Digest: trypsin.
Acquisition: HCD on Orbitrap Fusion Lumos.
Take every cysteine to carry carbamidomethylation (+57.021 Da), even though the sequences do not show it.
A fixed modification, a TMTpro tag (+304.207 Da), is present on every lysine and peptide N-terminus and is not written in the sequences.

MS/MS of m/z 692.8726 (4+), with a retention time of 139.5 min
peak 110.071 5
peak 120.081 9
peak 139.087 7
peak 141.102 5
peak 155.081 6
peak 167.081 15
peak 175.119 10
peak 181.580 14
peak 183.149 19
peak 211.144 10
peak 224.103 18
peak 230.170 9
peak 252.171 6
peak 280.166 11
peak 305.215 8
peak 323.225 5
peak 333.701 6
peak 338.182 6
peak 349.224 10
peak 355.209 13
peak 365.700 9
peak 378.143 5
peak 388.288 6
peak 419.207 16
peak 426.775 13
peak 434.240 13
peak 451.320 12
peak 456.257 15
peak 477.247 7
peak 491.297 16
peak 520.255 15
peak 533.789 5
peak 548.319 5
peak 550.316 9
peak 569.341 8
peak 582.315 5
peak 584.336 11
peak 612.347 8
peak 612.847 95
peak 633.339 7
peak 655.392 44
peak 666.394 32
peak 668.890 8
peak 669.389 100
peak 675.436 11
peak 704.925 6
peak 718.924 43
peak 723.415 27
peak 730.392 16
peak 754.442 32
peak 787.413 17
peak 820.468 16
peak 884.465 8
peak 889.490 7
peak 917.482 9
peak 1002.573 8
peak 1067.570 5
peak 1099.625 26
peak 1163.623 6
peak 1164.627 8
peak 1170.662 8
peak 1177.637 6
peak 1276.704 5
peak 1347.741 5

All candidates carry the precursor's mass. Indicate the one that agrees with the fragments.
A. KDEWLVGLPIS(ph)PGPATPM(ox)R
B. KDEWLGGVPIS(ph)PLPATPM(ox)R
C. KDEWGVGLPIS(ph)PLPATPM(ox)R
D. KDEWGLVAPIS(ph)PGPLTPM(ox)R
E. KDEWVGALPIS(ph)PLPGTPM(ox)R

Answer: D (KDEWGLVAPIS(ph)PGPLTPM(ox)R). Matches (b and y ions) = 7 for A, 7 for B, 7 for C, 15 for D and 9 for E.

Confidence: 0.99
Peak assignments:
* 155.08 = internal PG
* 175.12 = y1
* 183.15 = internal PI-28
* 211.14 = internal PI
* 305.22 = whole tag
* 333.70 = y6-64^2+
* 355.21 = y3-64
* 365.70 = y6^2+
* 378.14 = internal PIS(ph)
* 419.21 = y3
* 426.78 = b2^2+
* 456.26 = y4-64
* 477.25 = y9-98^2+
* 491.30 = b3^2+
* 520.26 = y4
* 533.79 = y10-98^2+
* 569.34 = y5-64
* 582.32 = y11-98^2+
* 584.34 = b4^2+
* 612.85 = b5^2+
* 633.34 = y5
* 666.39 = y6-64
* 669.39 = b6^2+
* 718.92 = b7^2+
* 723.42 = y7-64
* 730.39 = y6
* 754.44 = b8^2+
* 787.41 = y7
* 820.47 = y8-64
* 884.47 = y8
* 1163.62 = y11-98
* 1164.63 = y11-98 M+1